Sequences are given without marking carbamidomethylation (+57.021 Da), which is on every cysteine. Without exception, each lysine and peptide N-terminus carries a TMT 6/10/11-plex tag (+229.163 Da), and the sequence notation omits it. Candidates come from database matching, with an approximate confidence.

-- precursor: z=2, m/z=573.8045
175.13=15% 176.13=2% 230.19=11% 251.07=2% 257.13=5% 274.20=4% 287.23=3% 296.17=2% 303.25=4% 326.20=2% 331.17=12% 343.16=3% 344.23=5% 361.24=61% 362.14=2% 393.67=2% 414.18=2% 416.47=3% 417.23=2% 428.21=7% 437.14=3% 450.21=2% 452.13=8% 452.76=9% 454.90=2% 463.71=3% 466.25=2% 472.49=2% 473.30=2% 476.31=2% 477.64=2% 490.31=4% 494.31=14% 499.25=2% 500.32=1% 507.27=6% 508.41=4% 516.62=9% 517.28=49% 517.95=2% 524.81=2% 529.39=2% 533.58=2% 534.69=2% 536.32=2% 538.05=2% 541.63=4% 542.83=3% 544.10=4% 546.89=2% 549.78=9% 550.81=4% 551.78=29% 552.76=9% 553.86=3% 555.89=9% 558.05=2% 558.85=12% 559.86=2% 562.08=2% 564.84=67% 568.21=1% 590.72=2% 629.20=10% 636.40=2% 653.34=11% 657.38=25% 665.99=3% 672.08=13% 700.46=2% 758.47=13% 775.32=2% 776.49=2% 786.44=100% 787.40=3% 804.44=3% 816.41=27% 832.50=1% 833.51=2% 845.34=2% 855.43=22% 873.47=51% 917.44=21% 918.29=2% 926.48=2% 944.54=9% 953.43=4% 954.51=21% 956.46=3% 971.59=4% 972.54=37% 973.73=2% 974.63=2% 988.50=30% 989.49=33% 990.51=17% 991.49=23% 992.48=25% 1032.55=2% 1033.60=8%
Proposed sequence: TYYESVR (99%)
Chemical formula: C49[13C]4H80N11[15N]O16 | Theoretical neutral mass: 1145.5920 Da | Error: +2.2 ppm | Explained intensity: 51% | Protein's organism: Homo sapiens | Observed mass: 1145.594 Da | Residues the ladder does not order: none
Ion assignments: 175.13 -> y1 | 257.13 -> y2-NH3 | 274.20 -> y2 | 303.25 -> a1 | 331.17 -> b1 | 343.16 -> y3-H2O | 344.23 -> y3-NH3 | 361.24 -> y3 | 362.14 -> y3 M+1 | 466.25 -> a2 | 490.31 -> y4 | 494.31 -> b2 | 564.84 -> prec-H2O 2+ | 653.34 -> y5 | 657.38 -> b3 | 786.44 -> b4 | 787.40 -> b4 M+1 | 816.41 -> y6 | 855.43 -> b5-H2O | 873.47 -> b5 | 944.54 -> a6 | 954.51 -> b6-H2O | 972.54 -> b6 | 973.73 -> b6 M+1

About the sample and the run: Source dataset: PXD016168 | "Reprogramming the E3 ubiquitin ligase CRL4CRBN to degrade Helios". The sample was taken from Homo sapiens. Cleaved with trypsin. Instrument: Orbitrap Fusion Lumos; fragmentation: CID. Fragment masses are of low resolution, good to about 0.5 m/z.